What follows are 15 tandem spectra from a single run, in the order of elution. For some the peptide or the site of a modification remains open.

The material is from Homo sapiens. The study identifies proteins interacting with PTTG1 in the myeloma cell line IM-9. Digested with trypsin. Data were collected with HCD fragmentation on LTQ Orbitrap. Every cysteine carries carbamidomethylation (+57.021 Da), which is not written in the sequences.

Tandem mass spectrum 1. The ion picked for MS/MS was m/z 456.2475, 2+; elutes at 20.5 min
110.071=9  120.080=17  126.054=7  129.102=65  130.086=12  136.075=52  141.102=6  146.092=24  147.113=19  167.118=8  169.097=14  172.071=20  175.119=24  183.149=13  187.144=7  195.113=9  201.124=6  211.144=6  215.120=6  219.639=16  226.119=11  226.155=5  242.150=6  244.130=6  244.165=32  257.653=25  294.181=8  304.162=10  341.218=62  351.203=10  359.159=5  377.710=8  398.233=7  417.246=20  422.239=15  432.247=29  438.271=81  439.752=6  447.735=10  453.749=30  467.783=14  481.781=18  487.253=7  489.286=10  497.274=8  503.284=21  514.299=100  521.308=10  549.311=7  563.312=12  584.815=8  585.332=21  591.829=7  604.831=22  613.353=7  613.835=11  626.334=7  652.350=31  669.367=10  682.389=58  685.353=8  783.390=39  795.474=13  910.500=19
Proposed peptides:
- KMMVAGFK, 0.90
Mods: none; Chemical formula: C41H70N10O9S2; Matched intensity: 20%; Protein match: Heterogeneous nuclear ribonucleoprotein U (HNRNPU, Q00839); Location: 536-543; Precursor neutral mass: 910.480 Da
Assigned peaks: 120.08: F immonium; 129.10: y1-H2O; 130.09: y1-NH3; 147.11: y1; 294.18: y2; 351.20: y3; 422.24: y4; 447.74: precursor-NH3^2+; 521.31: y5; 652.35: y6; 783.39: y7

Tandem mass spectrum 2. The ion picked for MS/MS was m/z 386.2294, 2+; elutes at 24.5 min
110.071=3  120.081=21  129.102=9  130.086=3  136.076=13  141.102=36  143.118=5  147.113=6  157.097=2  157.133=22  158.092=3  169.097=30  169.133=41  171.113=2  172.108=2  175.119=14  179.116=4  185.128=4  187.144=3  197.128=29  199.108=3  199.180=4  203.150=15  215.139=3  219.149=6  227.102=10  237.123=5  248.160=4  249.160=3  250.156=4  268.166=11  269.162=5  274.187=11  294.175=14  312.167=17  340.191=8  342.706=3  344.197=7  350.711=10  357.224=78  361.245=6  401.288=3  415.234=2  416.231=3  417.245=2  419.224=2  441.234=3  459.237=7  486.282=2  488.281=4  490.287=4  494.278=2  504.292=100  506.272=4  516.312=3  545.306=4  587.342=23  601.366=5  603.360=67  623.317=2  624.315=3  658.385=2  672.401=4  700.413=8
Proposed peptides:
- APVFPGR(me2), 0.80
Precursor neutral mass: 770.444 Da
Assigned peaks: 120.08: F immonium; 141.10: a2; 169.10: b2; 169.13: internal PV-CO; 197.13: internal PV; 203.15: y1; 250.16: b3-H2O; 268.17: b3; 344.20: internal PVF; 350.71: y6^2+; 357.22: y3; 415.23: b4; 486.28: y4-H2O; 494.28: b5-H2O; 504.29: y4; 603.36: y5; 700.41: y6

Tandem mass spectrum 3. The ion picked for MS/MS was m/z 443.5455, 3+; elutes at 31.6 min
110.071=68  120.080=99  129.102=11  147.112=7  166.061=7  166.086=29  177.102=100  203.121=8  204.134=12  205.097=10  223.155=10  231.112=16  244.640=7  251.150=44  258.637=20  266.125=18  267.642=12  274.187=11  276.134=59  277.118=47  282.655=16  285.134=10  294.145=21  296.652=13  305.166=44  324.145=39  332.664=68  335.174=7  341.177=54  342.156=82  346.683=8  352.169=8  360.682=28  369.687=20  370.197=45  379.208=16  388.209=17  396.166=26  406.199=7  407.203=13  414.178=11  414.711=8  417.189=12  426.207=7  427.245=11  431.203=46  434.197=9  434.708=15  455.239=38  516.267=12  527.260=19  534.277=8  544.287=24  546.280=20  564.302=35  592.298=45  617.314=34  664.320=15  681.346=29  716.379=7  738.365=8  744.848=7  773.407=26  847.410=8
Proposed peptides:
- VNMHFHDIMGK, 0.30
Precursor neutral mass: 1327.615 Da
Assigned peaks: 110.07: H immonium; 120.08: F immonium; 129.10: y1-H2O; 147.11: y1; 204.13: y2; 335.17: y3; 847.41: y7

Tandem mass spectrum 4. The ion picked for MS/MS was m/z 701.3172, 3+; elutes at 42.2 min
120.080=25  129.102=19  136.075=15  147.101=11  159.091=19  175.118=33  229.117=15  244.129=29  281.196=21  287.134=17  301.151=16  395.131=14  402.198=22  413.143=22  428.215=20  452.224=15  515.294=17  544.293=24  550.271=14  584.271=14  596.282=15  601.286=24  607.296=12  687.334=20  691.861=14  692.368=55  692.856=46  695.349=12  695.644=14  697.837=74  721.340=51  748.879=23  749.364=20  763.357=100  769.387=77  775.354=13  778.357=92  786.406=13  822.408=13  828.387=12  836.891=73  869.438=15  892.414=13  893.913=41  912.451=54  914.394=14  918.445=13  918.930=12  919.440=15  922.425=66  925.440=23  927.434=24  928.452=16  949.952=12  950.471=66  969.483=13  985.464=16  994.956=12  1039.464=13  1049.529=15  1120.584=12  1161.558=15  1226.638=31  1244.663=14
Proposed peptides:
- GGGSGNFMGR(me2)GGNFGGGGGNFGR, 0.85
Mods: dimethylation on R10; Chemical formula: C87H128N32O28S; Matched intensity: 40%; Protein match: Heterogeneous nuclear ribonucleoprotein A3 (HNRNPA3, P51991); Location: 217-239; Precursor neutral mass: 2100.930 Da
Assigned peaks: 120.08: F immonium; 175.12: y1; 413.14: b6-NH3; 550.27: y5; 607.30: y6; 695.64: precursor-NH3^3+; 697.84: y15^2+; 721.34: y8; 763.36: y16^2+; 778.36: y9; 828.39: y17-NH3^2+; 836.89: y17^2+; 893.91: y18^2+; 922.43: y19^2+; 925.44: y10; 1039.46: y11

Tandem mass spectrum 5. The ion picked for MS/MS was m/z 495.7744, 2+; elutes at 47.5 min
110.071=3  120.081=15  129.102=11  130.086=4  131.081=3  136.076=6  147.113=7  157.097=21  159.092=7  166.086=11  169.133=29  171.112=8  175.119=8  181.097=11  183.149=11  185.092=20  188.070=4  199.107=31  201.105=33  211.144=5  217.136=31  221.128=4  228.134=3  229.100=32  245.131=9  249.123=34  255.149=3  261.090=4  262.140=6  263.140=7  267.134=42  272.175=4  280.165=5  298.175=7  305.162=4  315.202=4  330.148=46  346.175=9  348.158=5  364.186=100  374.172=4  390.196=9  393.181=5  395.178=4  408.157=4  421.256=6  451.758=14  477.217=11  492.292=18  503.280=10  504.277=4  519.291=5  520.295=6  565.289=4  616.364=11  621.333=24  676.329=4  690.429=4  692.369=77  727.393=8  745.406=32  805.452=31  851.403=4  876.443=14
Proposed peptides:
- LMELLNEK isolated at M+1, 0.95
Mods: none; Chemical formula: C43H76N10O14S; Matched intensity: 17%; Protein match: DEP domain-containing mTOR-interacting protein (DEPTOR, Q8TB45); Location: 227-234; Precursor neutral mass: 989.534 Da (M+1 peak)
Assigned peaks: 129.10: y1-H2O; 130.09: y1-NH3; 147.11: y1; 217.14: a2; 245.13: b2; 346.18: a3; 374.17: b3; 390.20: y3; 503.28: y4; 616.36: y5; 727.39: y6-H2O; 745.41: y6; 876.44: y7

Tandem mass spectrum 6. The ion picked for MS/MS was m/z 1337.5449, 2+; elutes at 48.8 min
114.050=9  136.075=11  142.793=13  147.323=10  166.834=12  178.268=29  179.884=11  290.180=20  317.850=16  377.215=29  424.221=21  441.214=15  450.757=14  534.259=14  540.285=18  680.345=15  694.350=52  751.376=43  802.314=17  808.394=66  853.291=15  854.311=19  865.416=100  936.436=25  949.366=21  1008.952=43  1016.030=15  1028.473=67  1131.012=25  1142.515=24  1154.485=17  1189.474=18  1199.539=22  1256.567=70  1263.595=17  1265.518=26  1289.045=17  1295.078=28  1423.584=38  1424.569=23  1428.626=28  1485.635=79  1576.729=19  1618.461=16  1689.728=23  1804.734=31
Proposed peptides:
- GSYGGGDGGYNGFGGDGGNYGGGPGYSSR(me2), 0.85
Mods: dimethylation on R29; Chemical formula: C113H152N34O43; Matched intensity: 55%; Protein match: Heterogeneous nuclear ribonucleoprotein A3 (HNRNPA3, P51991); Location: 258-286; Precursor neutral mass: 2673.075 Da
Assigned peaks: 136.08: Y immonium; 290.18: y2; 377.22: y3; 540.29: y4; 694.35: y6; 751.38: y7; 808.39: y8; 865.42: y9; 1028.47: y10; 1142.52: y11; 1189.47: b13; 1199.54: y12; 1256.57: y13; 1265.52: y27^2+; 1428.63: y15; 1485.64: y16; 1689.73: y18

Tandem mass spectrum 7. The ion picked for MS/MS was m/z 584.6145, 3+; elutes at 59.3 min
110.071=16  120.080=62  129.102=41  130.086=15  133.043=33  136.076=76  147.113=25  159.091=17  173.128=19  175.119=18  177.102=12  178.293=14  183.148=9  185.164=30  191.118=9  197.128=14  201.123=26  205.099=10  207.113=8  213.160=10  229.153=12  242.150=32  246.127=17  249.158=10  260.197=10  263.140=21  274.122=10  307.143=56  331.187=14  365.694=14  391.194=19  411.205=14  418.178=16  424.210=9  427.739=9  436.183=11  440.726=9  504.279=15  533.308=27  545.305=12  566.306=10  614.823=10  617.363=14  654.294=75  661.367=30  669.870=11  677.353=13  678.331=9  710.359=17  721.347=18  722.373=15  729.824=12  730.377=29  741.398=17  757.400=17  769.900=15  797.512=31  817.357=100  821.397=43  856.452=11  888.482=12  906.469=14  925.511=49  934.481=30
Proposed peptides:
- KQYIQCLYAFECK isolated at M+1, 0.99
Mods: only the fixed ones; Chemical formula: C79H119N19O22S2; Matched intensity: 52%; Protein match: AT-rich interactive domain-containing protein 1A (ARID1A, O14497); Location: 1094-1106; Precursor neutral mass: 1750.822 Da (M+1 peak)
Assigned peaks: 120.08: b2-H2O^2+; 129.10: y1-H2O; 130.09: y1-NH3; 133.04: C(cam) immonium; 136.08: Y immonium; 147.11: y1; 242.15: internal IQ; 246.13: internal CL-CO; 274.12: internal CL; 307.14: y2; 331.19: b5^2+; 411.21: b6^2+; 418.18: y3-H2O; 436.18: y3; 533.31: b4; 654.29: y5; 661.37: b5; 817.36: y6; 821.40: b6; 934.48: b7

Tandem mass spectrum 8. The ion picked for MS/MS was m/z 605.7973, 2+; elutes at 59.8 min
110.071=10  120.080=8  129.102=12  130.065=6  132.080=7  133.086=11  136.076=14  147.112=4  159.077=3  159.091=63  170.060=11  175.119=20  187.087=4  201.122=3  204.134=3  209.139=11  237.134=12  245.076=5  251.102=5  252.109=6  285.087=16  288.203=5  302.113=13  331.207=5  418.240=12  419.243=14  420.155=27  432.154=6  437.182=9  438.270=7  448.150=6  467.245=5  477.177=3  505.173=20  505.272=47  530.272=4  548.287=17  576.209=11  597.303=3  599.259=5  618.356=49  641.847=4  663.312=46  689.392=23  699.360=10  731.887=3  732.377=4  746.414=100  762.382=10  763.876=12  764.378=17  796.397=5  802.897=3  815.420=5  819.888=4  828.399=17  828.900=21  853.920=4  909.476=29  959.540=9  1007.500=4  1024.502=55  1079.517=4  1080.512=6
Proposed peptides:
- WN(deam)YGALSSGVR, 0.99
Mods: deamidation on N2; Chemical formula: C54H79N15O17; Matched intensity: 55%; Precursor neutral mass: 1209.580 Da
Assigned peaks: 136.08: Y immonium; 159.09: W immonium; 175.12: y1; 201.12: internal LS; 285.09: b2-NH3; 302.11: b2; 331.21: y3; 418.24: y4; 437.18: a3; 448.15: b3-NH3; 505.17: b4-NH3; 505.27: y5; 576.21: b5-NH3; 618.36: y6; 689.39: y7; 746.41: y8; 909.48: y9; 1024.50: y10

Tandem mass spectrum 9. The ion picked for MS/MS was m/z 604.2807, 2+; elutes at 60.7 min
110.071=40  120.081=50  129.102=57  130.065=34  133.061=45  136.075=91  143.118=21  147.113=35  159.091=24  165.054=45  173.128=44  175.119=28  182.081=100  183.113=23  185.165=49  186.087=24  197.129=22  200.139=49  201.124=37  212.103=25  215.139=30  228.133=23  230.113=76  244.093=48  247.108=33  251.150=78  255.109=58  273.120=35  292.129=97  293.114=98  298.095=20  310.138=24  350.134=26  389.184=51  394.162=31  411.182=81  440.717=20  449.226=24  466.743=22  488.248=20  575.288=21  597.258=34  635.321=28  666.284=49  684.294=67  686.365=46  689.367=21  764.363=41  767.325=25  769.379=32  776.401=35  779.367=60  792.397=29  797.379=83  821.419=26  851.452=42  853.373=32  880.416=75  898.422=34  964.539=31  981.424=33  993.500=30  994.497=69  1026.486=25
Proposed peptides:
- LHCWSLTQY, 0.99
Mods: only the fixed ones; Chemical formula: C55H78N14O15S; Matched intensity: 43%; Protein match: Glycogenin-1 (GYG1, P46976); Location: 87-95; Precursor neutral mass: 1206.547 Da
Assigned peaks: 110.07: H immonium; 136.08: Y immonium; 159.09: W immonium; 182.08: y1; 251.15: b2; 292.13: y2-H2O; 293.11: y2-NH3; 310.14: y2; 394.16: y3-NH3; 411.18: b3; 440.72: b7-H2O^2+; 488.25: internal WSLT; 597.26: b4; 666.28: b5-H2O; 684.29: b5; 769.38: a6; 779.37: b6-H2O; 797.38: b6; 880.42: b7-H2O; 898.42: b7; 1026.49: b8

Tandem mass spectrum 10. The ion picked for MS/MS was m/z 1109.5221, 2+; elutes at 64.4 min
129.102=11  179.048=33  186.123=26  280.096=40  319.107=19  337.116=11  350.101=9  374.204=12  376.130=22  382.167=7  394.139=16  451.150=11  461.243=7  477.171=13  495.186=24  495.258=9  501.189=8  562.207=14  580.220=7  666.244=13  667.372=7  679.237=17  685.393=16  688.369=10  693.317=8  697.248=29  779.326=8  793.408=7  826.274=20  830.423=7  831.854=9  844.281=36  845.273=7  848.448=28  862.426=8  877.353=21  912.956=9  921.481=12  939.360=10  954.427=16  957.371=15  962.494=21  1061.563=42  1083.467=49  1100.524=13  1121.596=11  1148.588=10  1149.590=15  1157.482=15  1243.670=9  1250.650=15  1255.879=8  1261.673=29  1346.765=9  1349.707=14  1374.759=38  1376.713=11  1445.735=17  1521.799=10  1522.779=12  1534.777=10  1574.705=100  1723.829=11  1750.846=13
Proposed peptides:
- STGKPTLYNVSLIM(ox)SDTGGTC, 0.99
Mods: oxidation on M14; Chemical formula: C92H152N24O35S2; Matched intensity: 59%; Precursor neutral mass: 2217.030 Da
Assigned peaks: 179.05: y1; 186.12: internal GK; 280.10: y2; 319.11: y3-H2O; 337.12: y3; 350.10: internal M(ox)SD; 374.20: b4; 376.13: y4-H2O; 394.14: y4; 451.15: internal M(ox)SDT; 461.24: internal SLIM(ox); 477.17: y5-H2O; 495.19: y5; 667.37: b7-H2O; 679.24: y7-H2O; 685.39: b7; 688.37: internal PTLYNV; 697.25: y7; 826.27: y8-H2O; 844.28: y8; 848.45: b8; 862.43: b16^2+; 912.96: b17^2+; 939.36: y9-H2O; 957.37: y9; 962.49: b9; 1061.56: b10; 1100.52: precursor-H2O^2+; 1148.59: b11; 1157.48: y11; 1243.67: b12-H2O; 1261.67: b12; 1346.77: a13; 1374.76: b13; 1521.80: b14

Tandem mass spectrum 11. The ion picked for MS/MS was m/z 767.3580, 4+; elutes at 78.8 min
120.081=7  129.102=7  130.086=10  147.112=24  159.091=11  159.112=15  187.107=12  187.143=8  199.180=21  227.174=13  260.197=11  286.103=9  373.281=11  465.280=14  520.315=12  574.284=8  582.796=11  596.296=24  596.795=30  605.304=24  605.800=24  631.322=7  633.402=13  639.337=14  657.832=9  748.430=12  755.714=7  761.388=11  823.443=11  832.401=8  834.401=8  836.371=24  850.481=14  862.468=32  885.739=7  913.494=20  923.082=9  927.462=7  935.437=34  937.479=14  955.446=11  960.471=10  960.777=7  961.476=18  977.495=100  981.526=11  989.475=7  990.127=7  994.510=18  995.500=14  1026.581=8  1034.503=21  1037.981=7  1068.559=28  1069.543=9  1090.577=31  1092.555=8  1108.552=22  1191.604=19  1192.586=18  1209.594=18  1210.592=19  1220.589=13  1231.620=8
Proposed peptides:
- CFKPALPYLDVDMMDICKENGAYDAK isolated at M+2, 0.25
- MPTQRDSSTM(ox)SHTVAGGGSGDHSHQVRVK, 0.10
More than one peptide fits the precursor and some of the fragments.
Precursor neutral mass: 3065.403 Da (M+2 peak)
Assigned peaks, assuming the first: 120.08: F immonium; 129.10: y1-H2O; 130.09: y1-NH3; 147.11: y1; 832.40: b14-H2O^2+; 955.45: b16^2+; 960.47: b8-NH3; 961.48: b8-NH3 isotope; 977.50: b8; 1090.58: b9

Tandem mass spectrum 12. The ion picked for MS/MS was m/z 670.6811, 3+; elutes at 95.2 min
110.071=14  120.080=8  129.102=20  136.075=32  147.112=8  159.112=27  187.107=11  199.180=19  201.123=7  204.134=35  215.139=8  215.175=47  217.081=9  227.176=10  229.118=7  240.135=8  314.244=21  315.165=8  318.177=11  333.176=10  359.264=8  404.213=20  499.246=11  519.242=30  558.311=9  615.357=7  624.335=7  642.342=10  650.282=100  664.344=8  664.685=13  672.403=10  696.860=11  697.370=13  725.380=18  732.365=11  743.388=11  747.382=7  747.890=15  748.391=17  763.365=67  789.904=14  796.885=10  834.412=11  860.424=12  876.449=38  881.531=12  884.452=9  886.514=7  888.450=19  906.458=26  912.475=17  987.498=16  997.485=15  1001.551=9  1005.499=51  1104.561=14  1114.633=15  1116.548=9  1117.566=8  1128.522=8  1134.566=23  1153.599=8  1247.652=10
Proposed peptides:
- RSVSELPIMHQDWLNGK, 0.90
Mods: none; Chemical formula: C88H140N26O26S; Matched intensity: 15%; Precursor neutral mass: 2009.021 Da
Assigned peaks: 110.07: H immonium; 129.10: y1-H2O; 147.11: y1; 187.11: y2-NH3; 204.13: y2; 318.18: y3; 499.25: y8^2+; 732.37: y6; 834.41: y14^2+; 860.42: y7; 997.49: y8; 1128.52: y9
Likely also present: EKVGEVTYVELLMDAEGK, charge 3, m/z 670.67; its peaks: 333.18: y3; 404.21: y4; 519.24: y5; 642.34: b6; 650.28: y6; 743.39: b7; 763.37: y7; 876.45: y8; 906.46: b8; 1104.56: y10; 1134.57: b10; 1247.65: b11

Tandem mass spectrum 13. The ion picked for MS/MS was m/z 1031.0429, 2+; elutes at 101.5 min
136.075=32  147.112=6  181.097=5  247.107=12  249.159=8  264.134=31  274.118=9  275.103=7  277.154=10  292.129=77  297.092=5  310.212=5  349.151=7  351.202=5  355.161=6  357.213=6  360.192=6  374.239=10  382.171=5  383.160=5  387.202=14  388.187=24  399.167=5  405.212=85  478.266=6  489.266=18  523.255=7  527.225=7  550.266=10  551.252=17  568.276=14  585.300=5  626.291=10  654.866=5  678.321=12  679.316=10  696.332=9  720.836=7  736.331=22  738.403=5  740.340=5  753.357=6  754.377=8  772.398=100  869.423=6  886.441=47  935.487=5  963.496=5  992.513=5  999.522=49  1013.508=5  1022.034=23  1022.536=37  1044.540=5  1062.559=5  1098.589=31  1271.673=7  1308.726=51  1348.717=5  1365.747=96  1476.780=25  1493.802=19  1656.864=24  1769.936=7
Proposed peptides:
- QYLYQGPIVLNPWDQVK, 0.99
Mods: none; Chemical formula: C98H145N23O26; Matched intensity: 90%; Protein match: Alpha-S2-casein (CSN1S2, P02663); Location: 112-128; Precursor neutral mass: 2060.071 Da
Assigned peaks: 136.08: Y immonium; 147.11: y1; 249.16: internal YL-CO; 264.13: a2; 274.12: b2-H2O; 275.10: b2-NH3; 277.15: internal YL; 292.13: b2; 310.21: internal PIV; 349.15: internal YQG; 357.21: y3-NH3; 374.24: y3; 387.20: b3-H2O; 388.19: b3-NH3; 399.17: internal PWD; 405.21: b3; 489.27: y4; 527.23: internal PWDQ; 550.27: b4-H2O; 551.25: b4-NH3; 568.28: b4; 626.29: internal PWDQV; 654.87: y11^2+; 678.32: b5-H2O; 696.33: b5; 736.33: b6-NH3; 738.40: y13-H2O^2+; 753.36: b6; 754.38: y6-H2O; 772.40: y6; 886.44: y7; 963.50: b8; 999.52: y8; 1022.03: precursor-H2O^2+; 1022.54: precursor-NH3^2+; 1044.54: b9-H2O; 1062.56: b9; 1098.59: y9; 1271.67: b11-H2O; 1308.73: y11; 1348.72: y12-NH3; 1365.75: y12; 1476.78: y13-NH3; 1493.80: y13; 1656.86: y14; 1769.94: y15

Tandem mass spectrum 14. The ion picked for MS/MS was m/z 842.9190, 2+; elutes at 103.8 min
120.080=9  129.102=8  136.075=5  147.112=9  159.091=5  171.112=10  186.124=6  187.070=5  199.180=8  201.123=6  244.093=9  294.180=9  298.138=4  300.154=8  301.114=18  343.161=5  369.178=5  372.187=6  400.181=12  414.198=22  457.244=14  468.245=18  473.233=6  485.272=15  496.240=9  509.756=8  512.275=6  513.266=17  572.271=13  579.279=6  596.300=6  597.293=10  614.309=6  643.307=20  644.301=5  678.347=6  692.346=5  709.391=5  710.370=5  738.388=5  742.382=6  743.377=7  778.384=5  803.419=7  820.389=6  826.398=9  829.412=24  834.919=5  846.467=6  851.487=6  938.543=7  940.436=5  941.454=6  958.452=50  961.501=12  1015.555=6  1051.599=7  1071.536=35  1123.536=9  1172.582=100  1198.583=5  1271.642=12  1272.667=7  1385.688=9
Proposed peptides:
- LGENVTIESVADYFK, 0.90
Mods: none; Chemical formula: C76H117N17O26; Matched intensity: 70%; Protein match: RNA-binding protein FUS (FUS, P35637); Location: 292-306; Precursor neutral mass: 1683.823 Da
Assigned peaks: 120.08: F immonium; 129.10: y1-H2O; 136.08: Y immonium; 147.11: y1; 171.11: b2; 187.07: internal GE; 201.12: internal VT; 244.09: internal EN; 294.18: y2; 300.15: b3; 301.11: internal GEN; 343.16: internal ENV; 400.18: internal GENV; 414.20: b4; 457.24: y3; 485.27: a5; 496.24: b5-NH3; 513.27: b5; 572.27: y4; 596.30: b6-H2O; 597.29: b6-NH3; 614.31: b6; 643.31: y5; 709.39: b7-H2O; 710.37: b7-NH3; 742.38: y6; 829.41: y7; 940.44: y8-H2O; 958.45: y8; 1071.54: y9; 1172.58: y10; 1271.64: y11; 1385.69: y12

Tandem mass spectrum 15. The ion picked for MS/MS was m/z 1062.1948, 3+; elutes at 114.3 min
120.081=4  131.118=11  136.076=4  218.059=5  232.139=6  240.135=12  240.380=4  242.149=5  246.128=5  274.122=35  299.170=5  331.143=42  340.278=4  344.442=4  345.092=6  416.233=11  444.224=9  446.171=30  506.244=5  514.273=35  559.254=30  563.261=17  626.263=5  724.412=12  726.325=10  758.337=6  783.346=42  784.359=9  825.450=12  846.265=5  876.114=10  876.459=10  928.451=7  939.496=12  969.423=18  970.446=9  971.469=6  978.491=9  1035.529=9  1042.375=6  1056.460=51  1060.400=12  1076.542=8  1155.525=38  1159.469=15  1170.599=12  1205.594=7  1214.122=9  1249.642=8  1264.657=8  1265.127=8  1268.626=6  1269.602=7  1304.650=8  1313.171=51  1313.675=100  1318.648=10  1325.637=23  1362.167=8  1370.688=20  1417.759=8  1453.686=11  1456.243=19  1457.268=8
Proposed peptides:
- ICGLDPTSTLGIYFEVVNQHNTPIPQGGR isolated at M+1, 0.85
Mods: only the fixed ones; Chemical formula: C140H219N39O44S; Matched intensity: 53%; Protein match: Protein transport protein Sec23B (SEC23B, Q15437); Location: 450-478; Precursor neutral mass: 3183.563 Da (M+1 peak)
Assigned peaks: 120.08: F immonium; 136.08: Y immonium; 232.14: y2; 246.13: a2; 274.12: b2; 331.14: b3; 416.23: a4; 444.22: b4; 446.17: internal CGLD; 514.27: y5; 559.25: b5; 724.41: y7; 825.45: y8; 939.50: y9; 978.49: y17^2+; 1076.54: y10; 1170.60: y21^2+; 1205.59: y22-NH3^2+; 1214.12: y22^2+; 1264.66: y23^2+; 1304.65: y24-NH3^2+; 1313.17: y24^2+; 1313.68: y24^2+ isotope; 1318.65: y12; 1362.17: y25-NH3^2+; 1370.69: y25^2+